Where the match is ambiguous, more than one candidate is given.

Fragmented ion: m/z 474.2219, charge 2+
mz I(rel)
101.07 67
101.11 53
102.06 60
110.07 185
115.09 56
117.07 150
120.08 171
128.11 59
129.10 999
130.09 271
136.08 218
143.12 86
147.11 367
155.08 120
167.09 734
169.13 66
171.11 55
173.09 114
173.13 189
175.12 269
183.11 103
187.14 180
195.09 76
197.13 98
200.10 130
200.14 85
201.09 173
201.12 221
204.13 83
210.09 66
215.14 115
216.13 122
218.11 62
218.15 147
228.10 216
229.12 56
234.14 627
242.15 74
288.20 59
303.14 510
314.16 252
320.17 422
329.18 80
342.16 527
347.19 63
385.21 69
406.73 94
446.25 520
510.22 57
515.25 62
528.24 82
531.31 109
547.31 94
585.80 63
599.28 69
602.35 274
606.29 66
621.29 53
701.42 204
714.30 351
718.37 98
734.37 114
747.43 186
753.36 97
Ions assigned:
  147.11 y1 +K
  234.14 y2 +S
  606.29 y5 +WAD
  753.36 y6 +F
  342.16 b2 +H(+57.02)F
  528.24 b3 +W
  599.28 b4 +A
  714.30 b5 +D
  129.10 y1-18
  130.09 y1-17
  216.13 y2-18
  510.22 b3-18
  167.09 a1
  314.16 a2
  101.11 immonium K
  110.07 immonium H
  120.08 immonium F
First choice: H(+57.02)FWADSK (confidence 70%); (+57.02)-HFWADSK (confidence 20%)
Too few site-determining ions to place the modification firmly.
Protein: Cytochrome b5 type B (Cyb5b, Q9CQX2) | Location: 138-144 | Species: Mus musculus | Precursor neutral mass: 946.429 Da

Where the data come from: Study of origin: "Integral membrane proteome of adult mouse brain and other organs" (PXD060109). The sample is from Mus musculus. Sample details: genotype: wild type; material: bladder; extract: integral membrane fraction (carbonate-extracted); time: adult. Cleaved with trypsin.